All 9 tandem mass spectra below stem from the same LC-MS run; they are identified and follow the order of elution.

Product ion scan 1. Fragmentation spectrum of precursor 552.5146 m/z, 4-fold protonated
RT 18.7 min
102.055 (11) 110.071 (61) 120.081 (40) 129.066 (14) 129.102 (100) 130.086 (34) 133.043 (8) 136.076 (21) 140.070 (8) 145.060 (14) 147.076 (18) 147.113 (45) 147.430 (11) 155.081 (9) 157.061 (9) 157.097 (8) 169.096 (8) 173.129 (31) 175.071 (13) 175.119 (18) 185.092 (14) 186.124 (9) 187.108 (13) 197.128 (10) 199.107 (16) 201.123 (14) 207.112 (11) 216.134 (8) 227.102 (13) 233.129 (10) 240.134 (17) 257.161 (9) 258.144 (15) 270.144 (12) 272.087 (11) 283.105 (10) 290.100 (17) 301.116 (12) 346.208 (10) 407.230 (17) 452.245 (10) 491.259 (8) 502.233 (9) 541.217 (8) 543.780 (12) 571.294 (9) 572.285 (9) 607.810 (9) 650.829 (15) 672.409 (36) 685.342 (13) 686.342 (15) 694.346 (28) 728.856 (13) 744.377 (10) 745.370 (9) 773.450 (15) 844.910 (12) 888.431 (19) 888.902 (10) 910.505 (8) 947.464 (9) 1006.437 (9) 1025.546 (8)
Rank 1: GSSSISSDVSSSTDHTPTKAQK, 0.99
Peak labels: 129.10 [y1-H2O] | 110.07 [immonium H] | 147.11 [y1] | 672.41 [y6] | 130.09 [y1-NH3] | 694.35 [y13^2] | 888.43 [y17^2] | 290.10 [int. SSD] | 650.83 [y12^2] | 773.45 [y7] | 258.14 [y2-NH3] | 145.06 [b2] | 685.34 [y13-H2O^2] | 844.91 [y16^2] | 301.12 [b4-H2O] | 272.09 [int. SSD-H2O] | 346.21 [y3] | 257.16 [y2-H2O] | 910.51 [y8] | 1025.55 [y9]

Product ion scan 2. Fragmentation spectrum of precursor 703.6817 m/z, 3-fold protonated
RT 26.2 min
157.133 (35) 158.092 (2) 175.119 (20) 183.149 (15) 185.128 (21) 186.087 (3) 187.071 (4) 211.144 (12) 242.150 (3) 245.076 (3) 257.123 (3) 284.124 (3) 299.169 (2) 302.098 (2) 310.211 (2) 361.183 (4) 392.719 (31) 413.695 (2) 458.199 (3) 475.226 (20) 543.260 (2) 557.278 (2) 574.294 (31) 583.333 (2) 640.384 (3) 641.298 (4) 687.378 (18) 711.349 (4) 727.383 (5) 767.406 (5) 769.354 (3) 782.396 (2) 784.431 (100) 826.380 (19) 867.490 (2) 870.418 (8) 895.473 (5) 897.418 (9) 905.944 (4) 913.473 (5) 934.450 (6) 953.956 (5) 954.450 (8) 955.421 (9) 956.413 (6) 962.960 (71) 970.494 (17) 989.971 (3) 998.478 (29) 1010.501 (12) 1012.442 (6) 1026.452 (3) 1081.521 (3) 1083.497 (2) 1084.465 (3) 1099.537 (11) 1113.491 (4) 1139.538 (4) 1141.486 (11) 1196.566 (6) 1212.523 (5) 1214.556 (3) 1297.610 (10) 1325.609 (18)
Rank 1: LAGGAGRSGPADEGEPLVNADR, 0.99
Peak labels: 784.43 [y7] | 962.96 [y20^2] | 157.13 [a2] | 392.72 [y7^2] | 574.29 [y5] | 998.48 [y21^2] | 185.13 [b2] | 175.12 [y1] | 475.23 [y4] | 1325.61 [b15] | 687.38 [y6] | 970.49 [y9] | 183.15 [int. PL-CO] | 1010.50 [b12] | 211.14 [int. PL] | 1099.54 [y10] | 1297.61 [a15] | 897.42 [y18-NH3^2] | 954.45 [y20-NH3^2] | 870.42 [y17^2] | 934.45 [y19^2] | 1196.57 [b14] | 895.47 [b11] | 767.41 [y7-NH3] | 727.38 [b9] | 913.47 [y8] | 953.96 [y20-H2O^2] | 905.94 [y18^2] | 361.18 [y3] | 1139.54 [b13] | 187.07 [int. AD] | 989.97 [y21-NH3^2] | 458.20 [y4-NH3] | 186.09 [int. NA] | 284.12 [int. PAD] | 1081.52 [y10-H2O] | 1214.56 [y11] | 257.12 [int. AGGA] | 242.15 [b3] | 245.08 [int. DE] | 302.10 [int. DEG] | 310.21 [int. PLV] | 583.33 [b7] | 158.09 [y1-NH3] | 299.17 [b4]

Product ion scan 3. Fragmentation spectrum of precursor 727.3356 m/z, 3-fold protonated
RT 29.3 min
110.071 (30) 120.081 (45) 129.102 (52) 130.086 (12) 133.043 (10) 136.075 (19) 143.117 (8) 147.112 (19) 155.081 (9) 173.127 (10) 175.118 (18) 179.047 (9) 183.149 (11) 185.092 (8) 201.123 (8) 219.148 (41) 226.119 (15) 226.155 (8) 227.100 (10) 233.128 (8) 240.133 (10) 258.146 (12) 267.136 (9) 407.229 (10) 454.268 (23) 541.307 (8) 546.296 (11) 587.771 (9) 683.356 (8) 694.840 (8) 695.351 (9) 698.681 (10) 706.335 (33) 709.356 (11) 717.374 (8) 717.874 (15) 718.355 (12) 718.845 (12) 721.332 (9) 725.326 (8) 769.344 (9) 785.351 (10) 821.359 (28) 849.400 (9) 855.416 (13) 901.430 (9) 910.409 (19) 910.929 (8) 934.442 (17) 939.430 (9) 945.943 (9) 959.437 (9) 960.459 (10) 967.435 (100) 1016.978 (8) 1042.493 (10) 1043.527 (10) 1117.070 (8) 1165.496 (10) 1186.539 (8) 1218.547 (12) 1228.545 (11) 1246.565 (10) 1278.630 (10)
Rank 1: FVGGPGRAGTDC(cam)ALDC(cam)GSGIGR, 0.90
Peak labels: 967.44 [y20^2] | 120.08 [immonium F] | 219.15 [a2] | 706.34 [y7] | 821.36 [y8] | 910.41 [y18^2] | 175.12 [y1] | 934.44 [y9] | 258.15 [int. SGI] | 1228.55 [b13-H2O] | 546.30 [y6] | 133.04 [immonium C(cam)] | 1165.50 [y11] | 1246.57 [b13] | 240.13 [int. SGI-H2O] | 721.33 [p-H2O^3] | 1016.98 [y21^2]

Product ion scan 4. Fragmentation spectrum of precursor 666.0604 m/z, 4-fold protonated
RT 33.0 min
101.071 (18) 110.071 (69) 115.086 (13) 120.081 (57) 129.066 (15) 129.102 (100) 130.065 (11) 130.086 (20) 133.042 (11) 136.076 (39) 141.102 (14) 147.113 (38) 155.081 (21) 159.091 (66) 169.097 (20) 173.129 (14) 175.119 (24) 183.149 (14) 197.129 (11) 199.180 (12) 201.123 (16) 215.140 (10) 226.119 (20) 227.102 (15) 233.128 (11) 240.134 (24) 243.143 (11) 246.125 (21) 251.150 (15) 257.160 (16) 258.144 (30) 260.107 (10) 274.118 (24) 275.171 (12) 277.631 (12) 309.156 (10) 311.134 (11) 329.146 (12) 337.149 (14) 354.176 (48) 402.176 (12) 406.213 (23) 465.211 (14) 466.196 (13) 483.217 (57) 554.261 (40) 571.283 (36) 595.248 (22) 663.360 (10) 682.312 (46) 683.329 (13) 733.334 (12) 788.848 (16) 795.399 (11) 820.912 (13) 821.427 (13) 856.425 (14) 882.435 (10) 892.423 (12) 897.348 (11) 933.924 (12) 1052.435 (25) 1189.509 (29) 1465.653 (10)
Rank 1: PGAQEAQISWQYLHC(cam)NDEKMQK, 0.99
Peak labels: 129.10 [y1-H2O] | 110.07 [immonium H] | 159.09 [immonium W] | 483.22 [b5] | 354.18 [b4] | 682.31 [b7] | 554.26 [b6] | 136.08 [immonium Y] | 147.11 [y1] | 258.14 [y2-NH3] | 1189.51 [y9] | 1052.44 [y8] | 274.12 [int. SW] | 406.21 [y3] | 595.25 [y9^2] | 155.08 [b2] | 246.13 [int. SW-CO] | 226.12 [b3] | 130.09 [y1-NH3] | 101.07 [immonium Q] | 201.12 [int. IS] | 788.85 [y12-NH3^2] | 257.16 [y2-H2O] | 129.07 [int. GA] | 251.15 [int. LH] | 173.13 [int. IS-CO] | 337.15 [b4-NH3] | 465.21 [b5-H2O] | 466.20 [b5-NH3] | 329.15 [int. AQE] | 402.18 [int. SWQ] | 275.17 [y2] | 892.42 [y7] | 933.92 [y14^2] | 733.33 [y11^2] | 795.40 [b8] | 311.13 [int. AQE-H2O] | 133.04 [immonium C(cam)] | 1465.65 [y11] | 882.44 [b9] | 663.36 [y5] | 260.11 [int. MQ]

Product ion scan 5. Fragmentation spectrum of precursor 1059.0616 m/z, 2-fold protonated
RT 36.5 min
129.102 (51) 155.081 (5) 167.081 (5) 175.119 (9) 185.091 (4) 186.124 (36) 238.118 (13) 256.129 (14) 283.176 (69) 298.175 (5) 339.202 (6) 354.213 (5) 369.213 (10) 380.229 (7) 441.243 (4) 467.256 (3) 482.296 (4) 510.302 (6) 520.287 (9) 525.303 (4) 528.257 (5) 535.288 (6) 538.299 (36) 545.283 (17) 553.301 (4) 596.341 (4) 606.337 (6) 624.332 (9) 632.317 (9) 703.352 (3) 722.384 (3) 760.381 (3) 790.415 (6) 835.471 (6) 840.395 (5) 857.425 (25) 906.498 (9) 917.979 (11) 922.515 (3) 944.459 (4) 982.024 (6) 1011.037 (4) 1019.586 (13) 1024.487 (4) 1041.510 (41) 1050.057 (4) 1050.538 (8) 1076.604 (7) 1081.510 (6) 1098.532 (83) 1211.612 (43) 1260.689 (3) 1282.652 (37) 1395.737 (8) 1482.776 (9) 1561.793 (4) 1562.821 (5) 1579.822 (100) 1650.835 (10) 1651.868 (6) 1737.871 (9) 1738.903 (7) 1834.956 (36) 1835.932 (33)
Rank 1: PGKPSAPSLALGPSPGASPSWR, 0.99
Peak labels: 1579.82 [y16] | 1098.53 [y11] | 283.18 [b3] | 1211.61 [y12] | 1041.51 [y10] | 1282.65 [y13] | 538.30 [b6] | 1834.96 [y19] | 186.12 [int. GK] | 857.43 [y8] | 545.28 [y4] | 256.13 [int. PSA] | 1019.59 [b11] | 238.12 [int. PSA-H2O] | 917.98 [y19^2] | 369.21 [int. APSL] | 632.32 [y5] | 175.12 [y1] | 906.50 [b10] | 1737.87 [y18] | 1482.78 [y15] | 520.29 [b6-H2O] | 1395.74 [y14] | 1050.54 [p-NH3^2] | 1738.90 [b20-H2O] | 1076.60 [b12] | 380.23 [b4] | 1651.87 [b19-H2O] | 339.20 [int. ALGP] | 982.02 [y20^2] | 835.47 [b9] | 510.30 [b11^2] | 1081.51 [y11-NH3] | 790.42 [y16^2] | 840.40 [y8-NH3] | 155.08 [b2] | 298.18 [int. PSL] | 528.26 [y4-NH3] | 167.08 [int. PS-H2O] | 944.46 [y9] | 553.30 [int. PSAPSL] | 482.30 [int. PSLAL] | 1024.49 [y10-NH3] | 1050.06 [p-H2O^2] | 185.09 [int. PS] | 722.38 [b8] | 467.26 [b5] | 1260.69 [b14] | 703.35 [y6] | 760.38 [y7]

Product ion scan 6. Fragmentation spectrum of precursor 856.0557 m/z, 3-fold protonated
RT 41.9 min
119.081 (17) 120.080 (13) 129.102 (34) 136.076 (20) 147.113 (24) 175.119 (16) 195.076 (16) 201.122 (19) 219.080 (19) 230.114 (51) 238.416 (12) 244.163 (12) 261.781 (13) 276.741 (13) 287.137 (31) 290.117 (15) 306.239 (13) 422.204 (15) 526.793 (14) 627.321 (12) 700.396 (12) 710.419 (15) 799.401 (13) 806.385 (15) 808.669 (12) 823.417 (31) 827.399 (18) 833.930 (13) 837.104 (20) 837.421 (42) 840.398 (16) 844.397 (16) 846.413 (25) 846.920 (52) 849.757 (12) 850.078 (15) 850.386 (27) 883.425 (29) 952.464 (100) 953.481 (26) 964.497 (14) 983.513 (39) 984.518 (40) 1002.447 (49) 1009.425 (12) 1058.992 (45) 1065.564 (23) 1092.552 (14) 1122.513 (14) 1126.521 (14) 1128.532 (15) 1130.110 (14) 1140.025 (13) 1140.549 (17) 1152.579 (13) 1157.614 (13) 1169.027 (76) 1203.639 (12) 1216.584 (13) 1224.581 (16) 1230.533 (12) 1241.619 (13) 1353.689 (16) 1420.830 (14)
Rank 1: TQGYLSEDTSMNSSLPFC(cam)SWKK, 0.90
Peak labels: 952.46 [y7] | 1169.03 [y20^2] | 230.11 [b2] | 1002.45 [y17^2] | 1058.99 [y18^2] | 837.42 [y6-H2O] | 129.10 [y1-H2O] | 287.14 [b3] | 850.39 [p-NH3^3] | 147.11 [y1] | 1065.56 [y8] | 136.08 [immonium Y] | 1152.58 [y9] | 120.08 [immonium F]

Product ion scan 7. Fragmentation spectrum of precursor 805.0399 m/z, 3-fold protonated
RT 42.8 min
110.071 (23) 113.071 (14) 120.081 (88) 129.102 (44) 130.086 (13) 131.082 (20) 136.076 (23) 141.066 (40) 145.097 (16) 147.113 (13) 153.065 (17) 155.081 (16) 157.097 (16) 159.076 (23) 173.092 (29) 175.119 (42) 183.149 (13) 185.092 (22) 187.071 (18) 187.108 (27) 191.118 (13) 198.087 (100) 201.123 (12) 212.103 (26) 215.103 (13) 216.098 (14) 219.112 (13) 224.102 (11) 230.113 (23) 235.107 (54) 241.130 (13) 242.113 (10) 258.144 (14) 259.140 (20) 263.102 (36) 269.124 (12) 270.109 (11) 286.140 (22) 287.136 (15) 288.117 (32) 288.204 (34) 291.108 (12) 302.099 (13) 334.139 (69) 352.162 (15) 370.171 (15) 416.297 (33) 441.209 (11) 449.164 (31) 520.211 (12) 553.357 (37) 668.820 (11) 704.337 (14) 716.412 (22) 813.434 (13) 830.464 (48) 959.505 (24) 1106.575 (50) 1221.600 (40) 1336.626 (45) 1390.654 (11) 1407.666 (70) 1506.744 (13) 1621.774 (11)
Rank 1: GTGATADFADVADDFENYHKLR, 0.99
Peak labels: 198.09 [b3-H2O] | 120.08 [immonium F] | 1407.67 [y11] | 334.14 [int. ADF] | 235.11 [int. DF-CO] | 1106.58 [y8] | 830.46 [y6] | 1336.63 [y10] | 175.12 [y1] | 141.07 [b2-H2O] | 1221.60 [y9] | 553.36 [y4] | 263.10 [int. DF] | 288.20 [y2] | 416.30 [y3] | 288.12 [int. TAD] | 449.16 [int. DFAD] | 173.09 [int. AT] | 187.11 [int. DV-CO] | 212.10 [int. TGA-H2O] | 959.51 [y7] | 110.07 [immonium H] | 159.08 [b2] | 230.11 [int. TGA] | 136.08 [immonium Y] | 286.14 [int. ADV] | 131.08 [a2] | 259.14 [a4] | 187.07 [int. AD] | 155.08 [int. AT-H2O] | 145.10 [int. AT-CO] | 370.17 [b5-H2O] | 287.14 [b4] | 704.34 [y11^2] | 216.10 [b3] | 1506.74 [y12] | 215.10 [int. DV] | 191.12 [int. FA-CO] | 302.10 [int. ADD] | 219.11 [int. FA] | 813.43 [y6-NH3] | 269.12 [b4-H2O] | 1621.77 [y13] | 441.21 [b6-H2O] | 270.11 [int. TAD-H2O] | 668.82 [y10^2]

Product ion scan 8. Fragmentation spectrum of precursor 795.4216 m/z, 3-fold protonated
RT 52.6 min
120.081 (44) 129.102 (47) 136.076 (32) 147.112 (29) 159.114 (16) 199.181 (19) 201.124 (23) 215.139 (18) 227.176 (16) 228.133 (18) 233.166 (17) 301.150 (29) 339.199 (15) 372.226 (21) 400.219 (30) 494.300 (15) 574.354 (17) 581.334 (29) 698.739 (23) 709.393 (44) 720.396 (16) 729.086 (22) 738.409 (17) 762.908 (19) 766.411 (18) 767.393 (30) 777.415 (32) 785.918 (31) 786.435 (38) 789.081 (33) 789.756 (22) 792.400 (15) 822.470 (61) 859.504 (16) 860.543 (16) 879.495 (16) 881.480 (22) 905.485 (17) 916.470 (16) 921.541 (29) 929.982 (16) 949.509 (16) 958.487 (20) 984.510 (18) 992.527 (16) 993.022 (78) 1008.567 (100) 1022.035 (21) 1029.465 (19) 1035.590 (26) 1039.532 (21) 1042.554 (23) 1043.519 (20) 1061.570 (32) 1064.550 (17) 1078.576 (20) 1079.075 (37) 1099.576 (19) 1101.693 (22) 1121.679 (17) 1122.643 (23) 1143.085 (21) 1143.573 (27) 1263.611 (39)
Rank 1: VSNVSANNKSDFISVLQSSFLK, 0.99
Peak labels: 1008.57 [y9] | 993.02 [y18^2] | 822.47 [y7] | 129.10 [y1-H2O] | 120.08 [immonium F] | 709.39 [y6] | 1263.61 [b12] | 400.22 [b4] | 581.33 [y5] | 301.15 [b3] | 921.54 [y8] | 147.11 [y1] | 1042.55 [y19^2] | 201.12 [int. IS] | 789.76 [p-NH3^3] | 372.23 [a4] | 1143.09 [y21^2] | 1099.58 [y20^2] | 984.51 [y18-NH3^2] | 905.49 [y16-NH3^2] | 949.51 [y17^2] | 159.11 [a2] | 494.30 [y4]

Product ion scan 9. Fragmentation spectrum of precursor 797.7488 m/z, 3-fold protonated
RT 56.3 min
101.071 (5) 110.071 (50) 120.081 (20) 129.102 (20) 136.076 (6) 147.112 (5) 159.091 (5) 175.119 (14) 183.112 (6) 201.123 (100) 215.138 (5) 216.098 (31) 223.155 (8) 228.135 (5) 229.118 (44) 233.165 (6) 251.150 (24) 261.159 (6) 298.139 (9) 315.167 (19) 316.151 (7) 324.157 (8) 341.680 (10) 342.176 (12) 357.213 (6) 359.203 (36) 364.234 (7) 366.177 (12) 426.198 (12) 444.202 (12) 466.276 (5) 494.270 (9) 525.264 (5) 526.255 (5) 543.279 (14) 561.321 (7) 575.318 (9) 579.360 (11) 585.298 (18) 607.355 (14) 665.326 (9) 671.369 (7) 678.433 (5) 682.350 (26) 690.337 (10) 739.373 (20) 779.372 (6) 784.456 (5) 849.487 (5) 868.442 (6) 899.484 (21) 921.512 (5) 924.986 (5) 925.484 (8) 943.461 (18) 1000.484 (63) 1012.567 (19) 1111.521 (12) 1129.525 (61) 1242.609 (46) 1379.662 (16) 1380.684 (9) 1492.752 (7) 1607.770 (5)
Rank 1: DLSQVLKDLHLEGFGGPPEPSR, 0.99
Peak labels: 201.12 [a2] | 1000.48 [y10] | 1129.53 [y11] | 110.07 [immonium H] | 1242.61 [y12] | 229.12 [b2] | 359.20 [y3] | 216.10 [int. SQ] | 682.35 [y6] | 251.15 [int. LH] | 899.48 [b8] | 739.37 [y7] | 120.08 [immonium F] | 1012.57 [b9] | 315.17 [int. SQV] | 943.46 [y9] | 585.30 [y5] | 1379.66 [y13] | 175.12 [y1] | 543.28 [b5] | 426.20 [b4-H2O] | 1111.52 [y11-H2O] | 342.18 [y3-NH3] | 366.18 [int. DLH] | 690.34 [y13^2] | 341.68 [y6^2] | 575.32 [b10^2] | 298.14 [b3-H2O] | 494.27 [int. KDLH] | 665.33 [y6-NH3] | 223.16 [int. LH-CO] | 324.16 [int. PPE] | 925.48 [y17^2+i] | 316.15 [b3] | 1492.75 [y14] | 364.23 [int. LHL] | 868.44 [y16^2] | 357.21 [int. LKD] | 779.37 [y8-NH3] | 525.26 [b5-H2O] | 228.14 [int. QV] | 1607.77 [y15] | 784.46 [b7] | 924.99 [y17^2] | 101.07 [immonium Q] | 526.26 [b5-NH3]

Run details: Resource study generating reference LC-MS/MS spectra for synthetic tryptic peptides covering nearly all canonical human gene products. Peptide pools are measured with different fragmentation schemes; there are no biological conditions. The sample: run type: standard. MS2 fragmentation method: HCD. Sample: chemically synthesised peptides.